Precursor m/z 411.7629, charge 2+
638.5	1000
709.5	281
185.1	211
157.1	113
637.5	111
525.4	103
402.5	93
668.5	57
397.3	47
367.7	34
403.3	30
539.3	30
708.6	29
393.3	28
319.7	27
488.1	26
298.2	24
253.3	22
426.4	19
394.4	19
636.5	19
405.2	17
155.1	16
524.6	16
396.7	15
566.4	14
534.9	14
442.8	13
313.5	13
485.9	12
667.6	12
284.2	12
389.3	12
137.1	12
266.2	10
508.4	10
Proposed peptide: IALQLEK[Label:13C(6)15N(2)]
Estimated confidence: high, 99%
Elemental formula: C31[13C]6H67N7[15N]2O11
Precursor error: +1.3 ppm
Bond coverage: 6 of 6
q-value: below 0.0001
Order not shown by the fragments: none
Assigned peaks: 638.5 is y5 | 709.5 is y6 | 185.1 is b2 | 157.1 is a2 | 525.4 is y4 | 402.5 is parent-H2O(2+) | 668.5 is b6 | 397.3 is y3 | 539.3 is b5 | 319.7 is y5(2+) | 298.2 is b3

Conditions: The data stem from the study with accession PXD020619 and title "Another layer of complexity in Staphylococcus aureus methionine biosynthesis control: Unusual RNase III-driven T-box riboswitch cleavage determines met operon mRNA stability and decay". The sample originates from Staphylococcus aureus subsp. aureus str. Newman. Proteins were proteolysed with trypsin. MS2 fragmentation method: CID. Expect fragment mass errors of up to 0.5 m/z.